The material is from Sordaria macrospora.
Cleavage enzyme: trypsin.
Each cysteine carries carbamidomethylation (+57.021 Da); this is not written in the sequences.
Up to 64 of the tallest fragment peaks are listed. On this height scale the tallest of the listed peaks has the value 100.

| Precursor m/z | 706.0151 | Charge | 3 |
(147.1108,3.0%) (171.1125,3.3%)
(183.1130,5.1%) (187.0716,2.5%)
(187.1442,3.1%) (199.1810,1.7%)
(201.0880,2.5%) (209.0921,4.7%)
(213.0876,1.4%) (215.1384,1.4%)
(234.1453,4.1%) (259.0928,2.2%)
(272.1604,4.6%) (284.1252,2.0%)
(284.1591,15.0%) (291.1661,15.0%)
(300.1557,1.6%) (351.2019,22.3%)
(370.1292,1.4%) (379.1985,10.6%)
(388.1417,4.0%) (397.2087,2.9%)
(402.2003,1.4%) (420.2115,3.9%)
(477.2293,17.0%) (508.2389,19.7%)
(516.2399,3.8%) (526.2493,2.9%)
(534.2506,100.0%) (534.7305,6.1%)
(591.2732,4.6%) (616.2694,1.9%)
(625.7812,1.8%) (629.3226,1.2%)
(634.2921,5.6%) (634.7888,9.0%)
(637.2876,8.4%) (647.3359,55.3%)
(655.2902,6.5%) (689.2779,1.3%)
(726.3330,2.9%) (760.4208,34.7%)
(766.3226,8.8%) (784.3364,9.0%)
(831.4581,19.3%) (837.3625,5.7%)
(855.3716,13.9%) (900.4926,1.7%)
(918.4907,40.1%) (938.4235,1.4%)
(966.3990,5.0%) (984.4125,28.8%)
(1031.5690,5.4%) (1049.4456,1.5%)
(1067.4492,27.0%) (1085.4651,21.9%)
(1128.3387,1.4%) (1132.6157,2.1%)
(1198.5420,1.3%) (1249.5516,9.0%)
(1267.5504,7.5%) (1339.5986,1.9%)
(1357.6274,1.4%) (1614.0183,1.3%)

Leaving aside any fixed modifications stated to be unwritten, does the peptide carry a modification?
No modifications to list.

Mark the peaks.
147.1108 -> y1 +K, 234.1453 -> y2 +S, 291.1661 -> y3 +G, 420.2115 -> y4 +E, 477.2293 -> y5 +G, 534.2506 -> y6 +G, 647.3359 -> y7 +L, 760.4208 -> y8 +L, 831.4581 -> y9 +A, 918.4907 -> y10 +S, 1031.5690 -> y11 +L, 1132.6157 -> y12 +T, 284.1252 -> b3 +EPG, 397.2087 -> b4 +L, 526.2493 -> b5 +E, 655.2902 -> b6 +E, 784.3364 -> b7 +E, 855.3716 -> b8 +A, 984.4125 -> b9 +E, 1085.4651 -> b10 +T, 1198.5420 -> b11 +L, 402.2003 -> y4-H2O, 516.2399 -> y6-H2O, 629.3226 -> y7-H2O, 209.0921 -> b2-H2O, 379.1985 -> b4-H2O, 508.2389 -> b5-H2O, 637.2876 -> b6-H2O, 766.3226 -> b7-H2O, 837.3625 -> b8-H2O, 966.3990 -> b9-H2O, 1067.4492 -> b10-H2O, 1267.5504 -> b12-H2O, 171.1125 -> internal-GL, 187.0716 -> internal-GE, 187.1442 -> internal-TL-CO, 201.0880 -> internal-EA, 215.1384 -> internal-TL, 259.0928 -> internal-EE, 272.1604 -> internal-LSA, 300.1557 -> internal-GLE

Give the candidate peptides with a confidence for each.
EPGLEEEAETLSALLGGEGSK (99%)

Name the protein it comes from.
Protein arginine N-methyltransferase (SMACR_02353, A0A8S8ZTB2), residues 197 to 217.